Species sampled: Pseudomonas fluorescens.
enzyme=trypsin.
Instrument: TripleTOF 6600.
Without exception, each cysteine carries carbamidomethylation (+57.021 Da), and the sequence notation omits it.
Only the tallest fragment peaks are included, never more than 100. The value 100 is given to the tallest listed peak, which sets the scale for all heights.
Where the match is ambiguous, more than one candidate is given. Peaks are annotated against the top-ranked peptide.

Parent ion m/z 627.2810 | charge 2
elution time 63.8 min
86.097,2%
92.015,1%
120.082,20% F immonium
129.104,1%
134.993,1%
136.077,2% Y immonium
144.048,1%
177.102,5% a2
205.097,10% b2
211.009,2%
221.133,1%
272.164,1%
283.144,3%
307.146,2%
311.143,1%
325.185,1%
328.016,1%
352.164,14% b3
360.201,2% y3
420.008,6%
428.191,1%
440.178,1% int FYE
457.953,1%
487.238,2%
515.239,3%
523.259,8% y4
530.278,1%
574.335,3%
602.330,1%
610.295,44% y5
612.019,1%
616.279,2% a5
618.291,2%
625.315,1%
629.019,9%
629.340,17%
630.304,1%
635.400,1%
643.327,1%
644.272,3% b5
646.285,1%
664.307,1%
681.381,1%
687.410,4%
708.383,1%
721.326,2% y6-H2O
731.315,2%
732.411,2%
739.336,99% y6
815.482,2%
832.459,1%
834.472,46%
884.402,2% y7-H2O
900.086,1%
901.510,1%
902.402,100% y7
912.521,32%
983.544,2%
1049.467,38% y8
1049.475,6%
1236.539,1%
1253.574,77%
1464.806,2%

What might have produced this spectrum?
GFFYESYNAR (confidence 99%)

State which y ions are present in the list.
y3, y4, y5, y6, y7 and y8.

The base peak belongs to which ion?
The annotation at m/z 902.402 is y7, which stands for the last 7 residues (YESYNAR), charge 1+.

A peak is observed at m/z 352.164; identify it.
m/z 352.164 represents b3, namely the first 3 residues (GFF), charge 1+.

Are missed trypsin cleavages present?
None were missed.